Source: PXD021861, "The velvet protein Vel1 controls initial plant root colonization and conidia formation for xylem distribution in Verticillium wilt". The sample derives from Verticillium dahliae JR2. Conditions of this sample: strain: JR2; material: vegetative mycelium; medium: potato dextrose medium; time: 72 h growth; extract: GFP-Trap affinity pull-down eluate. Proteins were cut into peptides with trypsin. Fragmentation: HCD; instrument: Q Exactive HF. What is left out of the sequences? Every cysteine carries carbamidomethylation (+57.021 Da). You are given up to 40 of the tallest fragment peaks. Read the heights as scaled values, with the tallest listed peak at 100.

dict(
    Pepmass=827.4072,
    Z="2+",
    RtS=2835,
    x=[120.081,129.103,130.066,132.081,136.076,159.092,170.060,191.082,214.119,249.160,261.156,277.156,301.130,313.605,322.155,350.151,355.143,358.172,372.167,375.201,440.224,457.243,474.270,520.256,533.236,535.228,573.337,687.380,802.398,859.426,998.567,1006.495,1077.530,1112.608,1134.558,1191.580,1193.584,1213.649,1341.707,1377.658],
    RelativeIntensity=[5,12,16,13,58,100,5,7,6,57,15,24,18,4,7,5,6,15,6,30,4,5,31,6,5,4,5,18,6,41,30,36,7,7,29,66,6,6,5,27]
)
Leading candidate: IYWGGAFGDNVVNNK, probability 99%
PTMs: none | Monoisotopic mass: 1652.7947 Da | Matched intensity: 84% | Observed mass: 1652.800 Da
Identified fragments:
159.092  immonium W
1191.580  y12
136.076  immonium Y
249.160  a2
859.426  y8
1006.495  y9
474.270  y4
375.201  y3
1134.558  y11
1377.658  y13
277.156  b2
301.130  internal WGG
687.380  y6
358.172  y3-NH3
261.156  y2
129.103  y1-H2O
322.155  internal YW-CO
1077.530  y10
802.398  y7
214.119  internal NV
520.256  b4
372.167  internal WGGA
120.081  immonium F
350.151  internal YW
573.337  y5
457.243  y4-NH3